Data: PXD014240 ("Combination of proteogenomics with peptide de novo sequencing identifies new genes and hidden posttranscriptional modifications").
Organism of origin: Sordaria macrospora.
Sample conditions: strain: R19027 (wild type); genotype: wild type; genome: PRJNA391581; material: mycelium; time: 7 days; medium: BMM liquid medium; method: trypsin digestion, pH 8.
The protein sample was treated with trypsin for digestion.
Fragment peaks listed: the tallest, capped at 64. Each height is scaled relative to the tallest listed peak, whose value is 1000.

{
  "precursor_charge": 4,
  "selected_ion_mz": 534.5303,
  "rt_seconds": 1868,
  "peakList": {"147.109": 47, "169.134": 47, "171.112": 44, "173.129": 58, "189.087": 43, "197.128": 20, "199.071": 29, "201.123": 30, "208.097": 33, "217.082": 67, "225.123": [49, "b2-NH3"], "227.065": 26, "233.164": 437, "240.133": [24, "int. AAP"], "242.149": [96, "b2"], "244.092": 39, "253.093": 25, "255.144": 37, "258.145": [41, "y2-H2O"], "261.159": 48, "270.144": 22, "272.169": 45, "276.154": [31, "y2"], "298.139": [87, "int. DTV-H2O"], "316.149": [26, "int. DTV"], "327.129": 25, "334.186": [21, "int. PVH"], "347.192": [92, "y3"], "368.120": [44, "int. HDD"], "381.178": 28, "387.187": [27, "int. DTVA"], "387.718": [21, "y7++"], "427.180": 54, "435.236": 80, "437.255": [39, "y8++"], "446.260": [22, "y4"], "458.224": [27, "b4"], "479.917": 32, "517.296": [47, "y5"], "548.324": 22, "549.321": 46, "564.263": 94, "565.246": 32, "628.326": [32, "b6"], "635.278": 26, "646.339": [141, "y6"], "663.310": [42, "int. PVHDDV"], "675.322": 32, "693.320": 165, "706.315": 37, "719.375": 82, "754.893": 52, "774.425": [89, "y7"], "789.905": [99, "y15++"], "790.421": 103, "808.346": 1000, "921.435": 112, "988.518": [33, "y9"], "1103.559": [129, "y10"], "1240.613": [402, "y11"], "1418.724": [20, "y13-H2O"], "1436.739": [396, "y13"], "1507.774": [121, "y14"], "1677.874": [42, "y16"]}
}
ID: IQDTVAAPVHDDVKEAVAEK (prob. 99%)
Elemental formula: C92H151N25O33
Explained intensity: 42%
Backbone bonds with an ion: 15 of 19
From protein: Uncharacterized protein (SMACR_03978, A0A8S9A0S3)